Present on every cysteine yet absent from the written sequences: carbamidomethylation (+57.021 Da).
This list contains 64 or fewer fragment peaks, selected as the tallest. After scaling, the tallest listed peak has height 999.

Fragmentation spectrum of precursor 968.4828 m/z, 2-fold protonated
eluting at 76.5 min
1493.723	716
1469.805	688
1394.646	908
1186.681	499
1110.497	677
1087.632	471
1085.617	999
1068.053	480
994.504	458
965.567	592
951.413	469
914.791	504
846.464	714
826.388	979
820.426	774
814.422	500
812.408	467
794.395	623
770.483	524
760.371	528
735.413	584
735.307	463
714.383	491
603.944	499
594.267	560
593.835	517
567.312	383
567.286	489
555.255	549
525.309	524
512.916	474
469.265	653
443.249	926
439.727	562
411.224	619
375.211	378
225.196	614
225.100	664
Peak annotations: 443.249 [b4] | 555.255 [y10++] | 794.395 [y7] | 1394.646 [y13] | 1493.723 [y14]
Top hit: LDTLVGDIEDAVM[+15.9949]SSLNK
Posterior probability: 0.60
Neutral mass: 1934.951 Da

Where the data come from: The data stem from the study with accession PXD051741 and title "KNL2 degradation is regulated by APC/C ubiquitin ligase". Origin (species): Arabidopsis thaliana. Recorded for this sample: extract: IgG bead affinity purification, in-gel tryptic digest. enzyme=trypsin. Data were collected on maXis.